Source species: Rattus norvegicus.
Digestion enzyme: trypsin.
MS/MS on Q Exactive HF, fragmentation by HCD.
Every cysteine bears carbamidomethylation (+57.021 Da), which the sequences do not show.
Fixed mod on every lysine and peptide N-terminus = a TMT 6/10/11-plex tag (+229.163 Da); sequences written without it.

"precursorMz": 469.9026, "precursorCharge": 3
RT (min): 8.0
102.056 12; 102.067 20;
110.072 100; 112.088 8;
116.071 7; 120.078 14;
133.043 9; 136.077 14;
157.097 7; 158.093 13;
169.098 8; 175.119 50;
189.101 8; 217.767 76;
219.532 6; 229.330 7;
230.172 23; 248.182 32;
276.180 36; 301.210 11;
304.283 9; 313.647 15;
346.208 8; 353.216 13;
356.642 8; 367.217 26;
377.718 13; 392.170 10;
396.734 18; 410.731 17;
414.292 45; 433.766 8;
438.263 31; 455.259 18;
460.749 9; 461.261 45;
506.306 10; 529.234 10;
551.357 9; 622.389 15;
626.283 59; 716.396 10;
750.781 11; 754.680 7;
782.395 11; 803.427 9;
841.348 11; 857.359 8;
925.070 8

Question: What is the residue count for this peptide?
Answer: 10 residues long.

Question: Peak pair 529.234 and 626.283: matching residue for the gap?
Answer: Peak-to-peak difference 97.049; matches proline (P), residue mass 97.053.

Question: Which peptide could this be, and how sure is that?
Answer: ALHACPHCGR - 99%

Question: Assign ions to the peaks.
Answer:
m/z 175.12: y1
m/z 392.17: y3
m/z 529.23: y4
m/z 626.28: y5
m/z 313.65: y5^2+
m/z 857.36: y7
m/z 301.21: b1
m/z 414.29: b2
m/z 551.36: b3
m/z 276.18: b3^2+
m/z 622.39: b4
m/z 158.09: y1-NH3
m/z 110.07: H immonium
m/z 112.09: R-NH3 immonium
m/z 133.04: C(cam) immonium
m/z 230.17: whole tag

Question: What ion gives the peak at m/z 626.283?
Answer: m/z 626.283 = y5; the last 5 residues (PHCGR), charge 1+.

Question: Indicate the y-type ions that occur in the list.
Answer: y1, y3, y4, y5 and y7.

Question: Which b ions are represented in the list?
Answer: b1, b2, b3 and b4.